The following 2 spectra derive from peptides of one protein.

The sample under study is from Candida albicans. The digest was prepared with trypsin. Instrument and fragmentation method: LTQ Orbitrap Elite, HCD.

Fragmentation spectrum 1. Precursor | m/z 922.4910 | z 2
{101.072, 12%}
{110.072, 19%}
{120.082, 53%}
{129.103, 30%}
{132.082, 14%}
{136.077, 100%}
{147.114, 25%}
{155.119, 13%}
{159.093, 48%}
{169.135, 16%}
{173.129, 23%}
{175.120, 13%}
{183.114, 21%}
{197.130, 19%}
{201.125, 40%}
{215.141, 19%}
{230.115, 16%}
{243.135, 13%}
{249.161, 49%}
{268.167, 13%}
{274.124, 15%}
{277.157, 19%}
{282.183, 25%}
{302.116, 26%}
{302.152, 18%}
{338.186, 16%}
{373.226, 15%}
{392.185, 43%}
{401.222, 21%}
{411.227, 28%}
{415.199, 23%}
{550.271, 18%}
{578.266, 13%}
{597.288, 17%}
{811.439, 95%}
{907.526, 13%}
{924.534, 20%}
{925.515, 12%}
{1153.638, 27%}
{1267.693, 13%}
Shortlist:
* YLDWLTQIPFGVYTK 0.99
Ion assignments:
- 101.07: imm Q
- 120.08: imm F
- 129.10: y1-H2O
- 136.08: imm Y
- 147.11: y1
- 159.09: imm W
- 197.13: int LT-H2O
- 215.14: int LT
- 230.12: int TQ
- 249.16: a2
- 277.16: b2
- 302.12: int DW
- 302.15: int PFG
- 392.19: b3
- 401.22: int WLT
- 411.23: y3
- 415.20: int LDW
- 550.27: a4
- 578.27: b4
- 811.44: y7
- 924.53: y8
- 1153.64: y10

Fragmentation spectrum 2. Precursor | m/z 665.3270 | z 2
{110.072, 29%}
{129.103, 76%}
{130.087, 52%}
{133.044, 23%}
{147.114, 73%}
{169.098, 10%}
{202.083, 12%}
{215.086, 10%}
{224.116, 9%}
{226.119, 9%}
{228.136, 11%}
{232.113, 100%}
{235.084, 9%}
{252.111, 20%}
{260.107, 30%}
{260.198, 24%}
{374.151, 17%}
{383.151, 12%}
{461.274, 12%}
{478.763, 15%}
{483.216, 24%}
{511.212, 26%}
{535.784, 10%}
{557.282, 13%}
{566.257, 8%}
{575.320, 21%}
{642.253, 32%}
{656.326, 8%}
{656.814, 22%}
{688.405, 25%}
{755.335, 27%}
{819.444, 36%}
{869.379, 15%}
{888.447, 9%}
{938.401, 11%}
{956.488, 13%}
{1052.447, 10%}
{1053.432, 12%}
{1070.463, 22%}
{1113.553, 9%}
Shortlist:
* C[Carbamidomethyl]VNHMINSNIK 0.99
Ion assignments:
- 110.07: imm H
- 129.10: y1-H2O
- 130.09: y1-NH3
- 133.04: a1
- 147.11: y1
- 202.08: int NS
- 224.12: int NH-CO
- 228.14: int IN
- 232.11: a2
- 252.11: int NH
- 260.11: b2
- 260.20: y2
- 374.15: b3
- 383.15: int NHM
- 461.27: y4
- 483.22: a4
- 511.21: b4
- 575.32: y5
- 642.25: b5
- 656.33: precursor-H2O²⁺
- 656.81: precursor-NH3²⁺
- 688.41: y6
- 755.34: b6
- 819.44: y7
- 869.38: b7
- 938.40: b8-H2O
- 1052.45: b9-H2O
- 1053.43: b9-NH3
- 1070.46: b9

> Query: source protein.
Lon protease homolog, mitochondrial (PIM1, Q5A6N1).

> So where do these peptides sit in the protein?
CVNHMINSNIK (212-222), YLDWLTQIPFGVYTK (486-500).

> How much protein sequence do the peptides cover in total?
That is 26 of 1078 residues, so 2%.